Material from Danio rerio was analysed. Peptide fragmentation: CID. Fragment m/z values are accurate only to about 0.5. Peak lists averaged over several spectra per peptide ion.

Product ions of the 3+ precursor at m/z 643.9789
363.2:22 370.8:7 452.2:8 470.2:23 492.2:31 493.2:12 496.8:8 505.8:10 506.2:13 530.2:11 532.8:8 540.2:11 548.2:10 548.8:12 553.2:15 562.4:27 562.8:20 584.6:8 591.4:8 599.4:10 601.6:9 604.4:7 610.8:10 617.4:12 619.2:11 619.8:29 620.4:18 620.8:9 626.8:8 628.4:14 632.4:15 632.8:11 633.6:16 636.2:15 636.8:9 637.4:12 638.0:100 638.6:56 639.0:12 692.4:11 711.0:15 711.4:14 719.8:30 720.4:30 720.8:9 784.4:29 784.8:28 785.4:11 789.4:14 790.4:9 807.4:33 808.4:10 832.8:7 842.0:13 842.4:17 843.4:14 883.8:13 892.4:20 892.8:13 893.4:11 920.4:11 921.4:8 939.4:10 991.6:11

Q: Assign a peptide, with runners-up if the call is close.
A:
* VHGDVGM[+15.9949]AGVAIDTVEDTK 99%

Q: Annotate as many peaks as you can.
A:
363.2  y3
470.2  b10++
492.2  y4
493.2  y4 M+1
505.8  b11++
562.4  b12++
591.4  y5
619.8  b13++
638.0  parent-H2O+++
692.4  y6
719.8  b15++
784.4  b16++
789.4  y7-H2O
790.4  y7-H2O M+1
807.4  y7
808.4  y7 M+1
832.8  b17-H2O++
842.0  b17++
892.4  b18++
920.4  y8
939.4  b10
991.6  y9

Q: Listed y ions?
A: y3, y4, y5, y6, y7, y8 and y9.

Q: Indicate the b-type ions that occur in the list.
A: b10, b11, b12, b13, b15, b16, b17 and b18.

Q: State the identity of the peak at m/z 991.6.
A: The peak at m/z 991.6 is the ion y9, which here means the last 9 residues (AIDTVEDTK), charge 1+.

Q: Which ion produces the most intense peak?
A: That peak, m/z 638.0, is parent-H2O+++: the whole peptide after loss of water.